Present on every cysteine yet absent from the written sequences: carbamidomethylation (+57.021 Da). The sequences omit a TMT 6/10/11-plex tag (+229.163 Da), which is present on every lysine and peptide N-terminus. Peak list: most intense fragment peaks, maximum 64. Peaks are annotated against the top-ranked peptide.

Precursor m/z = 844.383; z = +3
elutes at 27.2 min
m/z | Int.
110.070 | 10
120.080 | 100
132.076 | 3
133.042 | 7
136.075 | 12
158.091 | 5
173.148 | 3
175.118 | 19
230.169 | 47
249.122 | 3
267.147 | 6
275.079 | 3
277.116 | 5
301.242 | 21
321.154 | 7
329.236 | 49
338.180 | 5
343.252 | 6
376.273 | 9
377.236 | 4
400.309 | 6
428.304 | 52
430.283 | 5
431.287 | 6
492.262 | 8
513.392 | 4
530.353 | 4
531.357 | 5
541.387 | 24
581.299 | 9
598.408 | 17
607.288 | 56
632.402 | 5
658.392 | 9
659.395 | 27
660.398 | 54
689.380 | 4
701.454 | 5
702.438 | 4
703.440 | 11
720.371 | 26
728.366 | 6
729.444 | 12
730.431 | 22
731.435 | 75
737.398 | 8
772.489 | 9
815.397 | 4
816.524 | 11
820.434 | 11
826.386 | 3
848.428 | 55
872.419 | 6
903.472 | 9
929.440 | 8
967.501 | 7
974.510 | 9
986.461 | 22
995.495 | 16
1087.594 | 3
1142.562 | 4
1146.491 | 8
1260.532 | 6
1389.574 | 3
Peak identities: 120.080 -> immonium F, 133.042 -> immonium C(cam), 136.075 -> immonium Y, 158.091 -> y1-NH3, 175.118 -> y1, 230.169 -> cleaved tag, 275.079 -> int(CGG), 321.154 -> y2-NH3, 338.180 -> y2, 377.236 -> b1, 492.262 -> b2, 581.299 -> y5, 607.288 -> b3, 720.371 -> b4, 728.366 -> y6, 815.397 -> y7, 820.434 -> a5, 848.428 -> b5, 872.419 -> y8, 929.440 -> y9, 967.501 -> a6, 986.461 -> y10, 995.495 -> b6, 1142.562 -> b7, 1146.491 -> y11, 1260.532 -> y12, 1389.574 -> y13
Likeliest peptide: FDDLQFFENCGGGSFGSVYR [confident, 99%]
PTMs: only the fixed ones; Theoretical neutral mass: 2530.1426 Da; Explained intensity: 47%; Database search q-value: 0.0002; Neutral mass: 2530.127 Da; Residues the ladder does not order: G16-V18

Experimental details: They suggest casein labelled with tandem mass tags (TMT) and measured in four runs, possibly as a method or standard test. Protein digestion was performed with trypsin. The peptide ions were fragmented by HCD.